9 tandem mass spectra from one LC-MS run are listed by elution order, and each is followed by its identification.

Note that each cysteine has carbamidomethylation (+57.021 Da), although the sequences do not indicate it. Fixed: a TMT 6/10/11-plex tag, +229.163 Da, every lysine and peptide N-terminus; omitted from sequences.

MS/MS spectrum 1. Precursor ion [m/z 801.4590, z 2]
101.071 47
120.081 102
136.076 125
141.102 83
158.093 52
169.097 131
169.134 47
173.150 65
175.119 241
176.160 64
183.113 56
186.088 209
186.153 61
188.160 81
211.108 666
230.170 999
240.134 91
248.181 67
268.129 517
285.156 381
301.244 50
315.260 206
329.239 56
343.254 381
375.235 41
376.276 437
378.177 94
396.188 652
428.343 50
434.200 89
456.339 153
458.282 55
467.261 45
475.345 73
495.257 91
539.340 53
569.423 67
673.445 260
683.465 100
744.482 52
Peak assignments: 175.119 = y(1) +R, 434.200 = y(4) +SGD, 343.254 = b(1) +L, 456.339 = b(2) +I, 569.423 = b(3) +L, 683.465 = b(4) +N, 158.093 = y(1)-NH3, 315.260 = a(1), 428.343 = a(2), 230.170 = tag ion
Sequence: LILNISVGESGDR - 0.99

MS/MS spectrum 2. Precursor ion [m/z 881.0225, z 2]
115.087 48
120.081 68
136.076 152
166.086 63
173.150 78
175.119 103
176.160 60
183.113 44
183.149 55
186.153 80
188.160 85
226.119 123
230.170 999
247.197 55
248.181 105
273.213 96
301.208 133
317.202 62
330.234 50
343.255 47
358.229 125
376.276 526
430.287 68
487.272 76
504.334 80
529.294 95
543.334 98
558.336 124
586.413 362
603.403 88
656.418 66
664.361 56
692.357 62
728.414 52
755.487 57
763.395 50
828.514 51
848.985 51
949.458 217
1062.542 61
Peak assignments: 376.276 = y(1) +K, 586.413 = y(3) +PL, 301.208 = b(1) +A, 358.229 = b(2) +G, 529.294 = b(4) +GN, 692.357 = b(5) +Y, 763.395 = b(6) +A, 949.458 = b(8) +AD, 1062.542 = b(9) +L, 273.213 = a(1), 330.234 = a(2), 664.361 = a(5), 136.076 = Imm-Y, 230.170 = tag ion
Sequence: AGGNYAADLLPLK - 0.99
Probably co-isolated: ALELVM[+15.9949]DGYVM[+15.9949]EAEPQVQK, 3+, precursor 880.80. Ions: 504.334 = y(2), 543.334 = b(3), 603.403 = y(3), 656.418 = b(4), 755.487 = b(5), 828.514 = y(5)

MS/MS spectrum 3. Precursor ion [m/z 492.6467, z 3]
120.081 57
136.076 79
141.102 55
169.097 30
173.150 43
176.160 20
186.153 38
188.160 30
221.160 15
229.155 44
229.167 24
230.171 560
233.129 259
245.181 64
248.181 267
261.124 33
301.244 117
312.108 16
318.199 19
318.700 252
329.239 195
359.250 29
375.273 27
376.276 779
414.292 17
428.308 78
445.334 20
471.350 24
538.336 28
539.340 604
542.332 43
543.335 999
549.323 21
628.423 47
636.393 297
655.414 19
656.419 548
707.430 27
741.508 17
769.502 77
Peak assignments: 376.276 = y(1) +K, 539.340 = y(2) +Y, 636.393 = y(3) +P, 318.700 = y(3)++, 707.430 = y(4) +A, 329.239 = b(1) +V, 428.308 = b(2) +V, 543.335 = b(3) +D, 656.419 = b(4) +L, 769.502 = b(5) +L, 359.250 = y(1)-NH3, 301.244 = a(1), 628.423 = a(4), 741.508 = a(5), 141.102 = int. AP-CO, 169.097 = int. AP, 233.129 = int. PY-CO, 261.124 = int. PY, 136.076 = Imm-Y, 230.171 = tag ion
Sequence: VVDLLAPYK - 0.99

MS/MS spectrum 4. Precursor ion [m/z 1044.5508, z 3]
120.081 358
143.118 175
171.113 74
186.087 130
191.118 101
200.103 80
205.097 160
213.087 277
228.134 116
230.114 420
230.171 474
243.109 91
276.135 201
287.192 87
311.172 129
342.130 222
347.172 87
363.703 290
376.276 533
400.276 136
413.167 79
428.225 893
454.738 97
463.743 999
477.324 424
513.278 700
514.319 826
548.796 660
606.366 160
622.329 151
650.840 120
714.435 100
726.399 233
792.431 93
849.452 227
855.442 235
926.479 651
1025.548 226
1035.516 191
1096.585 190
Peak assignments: 376.276 = y(1) +K, 477.324 = y(2) +T, 606.366 = y(3) +E, 792.431 = y(5) +GE, 849.452 = y(6) +G, 1035.516 = y(8) +GE, 287.192 = b(1) +G, 400.276 = b(2) +I, 514.319 = b(3) +N, 726.399 = b(5) +PD, 855.442 = b(6) +E, 926.479 = b(7) +A, 1025.548 = b(8) +V, 1096.585 = b(9) +A, 143.118 = int. AV-CO, 171.113 = int. AV, 186.087 = int. QG, 200.103 = int. GAA, 205.097 = int. FG, 213.087 = int. PD, 228.134 = int. IN, 243.109 = int. QGG, 276.135 = int. AFG, 342.130 = int. PDE, 347.172 = int. AFGA, 413.167 = int. PDEA, 120.081 = Imm-F, 230.171 = tag ion
Sequence: GINPDEAVAFGAAVQGGILSGEGGEETK - 0.99

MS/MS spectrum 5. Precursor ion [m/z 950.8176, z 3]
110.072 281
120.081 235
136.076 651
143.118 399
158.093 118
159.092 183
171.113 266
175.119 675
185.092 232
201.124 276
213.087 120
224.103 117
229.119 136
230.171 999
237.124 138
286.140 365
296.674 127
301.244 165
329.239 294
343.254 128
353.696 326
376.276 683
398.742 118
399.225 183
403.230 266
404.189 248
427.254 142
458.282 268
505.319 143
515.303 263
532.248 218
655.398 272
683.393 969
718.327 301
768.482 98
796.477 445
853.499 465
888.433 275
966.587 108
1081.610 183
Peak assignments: 175.119 = y(1) +R, 404.189 = y(3) +ND, 532.248 = y(4) +Q, 718.327 = y(5) +W, 888.433 = y(7) +GI, 329.239 = b(1) +V, 458.282 = b(2) +E, 515.303 = b(3) +G, 683.393 = b(5) +PA, 796.477 = b(6) +I, 853.499 = b(7) +G, 966.587 = b(8) +I, 1081.610 = b(9) +D, 158.093 = y(1)-NH3, 301.244 = a(1), 655.398 = a(5), 768.482 = a(6), 143.118 = int. IG-CO, 171.113 = int. IG, 201.124 = int. ID-CO, 229.119 = int. ID, 286.140 = int. GID, 399.225 = int. IGID, 136.076 = Imm-Y, 159.092 = Imm-W, 230.171 = tag ion
Sequence: VEGPAIGIDLGTTYSCVGIWQNDR - 0.99

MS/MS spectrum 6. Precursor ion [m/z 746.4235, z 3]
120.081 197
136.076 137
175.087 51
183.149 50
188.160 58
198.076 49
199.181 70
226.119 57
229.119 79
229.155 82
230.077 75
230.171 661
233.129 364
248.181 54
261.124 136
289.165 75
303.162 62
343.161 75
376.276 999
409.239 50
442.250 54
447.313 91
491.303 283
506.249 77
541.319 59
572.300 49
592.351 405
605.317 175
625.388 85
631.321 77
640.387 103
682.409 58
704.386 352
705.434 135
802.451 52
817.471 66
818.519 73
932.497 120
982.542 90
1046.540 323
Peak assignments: 376.276 = y(1) +K, 491.303 = y(2) +D, 592.351 = y(3) +T, 705.434 = y(4) +L, 818.519 = y(5) +L, 506.249 = b(2) +M[+15.9949]E, 605.317 = b(3) +V, 704.386 = b(4) +V, 817.471 = b(5) +L, 932.497 = b(6) +D, 1046.540 = b(7) +N, 442.250 = b(2)-CH4SO, 541.319 = b(3)-CH4SO, 640.387 = b(4)-CH4SO, 982.542 = b(7)-CH4SO, 229.119 = int. EV, 230.077 = int. DN, 233.129 = int. PY-CO, 261.124 = int. PY, 343.161 = int. LDN, 136.076 = Imm-Y, 230.171 = tag ion
Sequence: M[+15.9949]EVVLDNPYILLTDK - 0.99

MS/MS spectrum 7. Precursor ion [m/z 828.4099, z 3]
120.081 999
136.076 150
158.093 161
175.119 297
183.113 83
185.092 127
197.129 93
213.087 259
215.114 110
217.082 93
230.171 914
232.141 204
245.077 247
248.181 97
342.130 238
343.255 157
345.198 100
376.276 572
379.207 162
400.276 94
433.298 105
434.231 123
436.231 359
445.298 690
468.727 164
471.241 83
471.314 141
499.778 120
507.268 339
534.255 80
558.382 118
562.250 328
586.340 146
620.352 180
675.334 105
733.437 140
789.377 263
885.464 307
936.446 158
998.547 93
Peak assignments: 175.119 = y(1) +R, 232.141 = y(2) +G, 379.207 = y(3) +F, 436.231 = y(4) +G, 507.268 = y(5) +A, 620.352 = y(6) +I, 733.437 = y(7) +L, 345.198 = b(1) +D, 562.250 = b(3) +GC, 675.334 = b(4) +L, 789.377 = b(5) +N, 936.446 = b(6) +F, 158.093 = y(1)-NH3, 215.114 = y(2)-NH3, 534.255 = a(3), 217.082 = int. DE-CO, 245.077 = int. DE, 120.081 = Imm-F, 230.171 = tag ion
Sequence: DGCLNFIDENDEVLIAGFGR - 0.99

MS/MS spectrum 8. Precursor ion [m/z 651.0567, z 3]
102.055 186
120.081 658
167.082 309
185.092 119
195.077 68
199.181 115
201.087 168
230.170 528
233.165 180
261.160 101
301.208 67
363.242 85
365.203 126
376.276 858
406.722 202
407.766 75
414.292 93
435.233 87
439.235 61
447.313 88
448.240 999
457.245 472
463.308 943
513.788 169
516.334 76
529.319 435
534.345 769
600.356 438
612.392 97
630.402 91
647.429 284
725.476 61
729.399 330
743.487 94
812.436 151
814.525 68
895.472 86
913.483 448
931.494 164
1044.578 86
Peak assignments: 376.276 = y(1) +K, 463.308 = y(2) +S, 534.345 = y(3) +A, 647.429 = y(4) +I, 301.208 = b(1) +A, 414.292 = b(2) +L, 529.319 = b(3) +D, 600.356 = b(4) +A, 729.399 = b(5) +E, 931.494 = b(7) +TT, 1044.578 = b(8) +L, 516.334 = y(3)-H2O, 630.402 = y(4)-NH3, 743.487 = y(5)-NH3, 812.436 = b(6)-H2O, 913.483 = b(7)-H2O, 201.087 = int. AE, 233.165 = int. LF-CO, 261.160 = int. LF, 102.055 = Imm-E, 120.081 = Imm-F, 230.170 = tag ion
Sequence: ALDAETTLFLIASK - 0.99

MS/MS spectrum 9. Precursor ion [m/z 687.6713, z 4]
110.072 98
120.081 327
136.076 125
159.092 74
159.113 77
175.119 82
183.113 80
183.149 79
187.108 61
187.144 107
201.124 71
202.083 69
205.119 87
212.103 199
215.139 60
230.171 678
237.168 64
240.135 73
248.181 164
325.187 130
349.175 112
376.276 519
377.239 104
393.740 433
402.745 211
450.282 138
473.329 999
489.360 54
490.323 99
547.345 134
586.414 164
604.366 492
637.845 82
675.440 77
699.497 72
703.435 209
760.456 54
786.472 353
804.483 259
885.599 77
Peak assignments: 376.276 = y(1) +K, 473.329 = y(2) +P, 237.168 = y(2)++, 586.414 = y(3) +L, 699.497 = y(4) +L, 885.599 = y(6) +SV, 377.239 = b(1) +F, 490.323 = b(2) +L, 547.345 = b(3) +G, 604.366 = b(4) +G, 703.435 = b(5) +V, 804.483 = b(6) +T, 786.472 = b(6)-H2O, 675.440 = a(5), 159.113 = int. SV-CO, 183.113 = int. VT-H2O, 187.108 = int. SV, 187.144 = int. TI-CO, 201.124 = int. VT, 202.083 = int. SGG, 212.103 = int. PN, 215.139 = int. TI, 325.187 = int. LPN, 110.072 = Imm-H, 120.081 = Imm-F, 230.171 = tag ion
Sequence: FLGGVTIASGGVLPNIHSVLLPK - 0.99

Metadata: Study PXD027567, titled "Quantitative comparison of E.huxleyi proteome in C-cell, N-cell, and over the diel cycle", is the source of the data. Sample origin: Emiliania huxleyi. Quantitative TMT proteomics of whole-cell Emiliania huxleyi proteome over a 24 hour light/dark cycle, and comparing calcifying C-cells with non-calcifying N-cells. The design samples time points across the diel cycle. The peptides come from proteins digested with trypsin. Fragmentation by HCD; spectra measured on Q Exactive HF.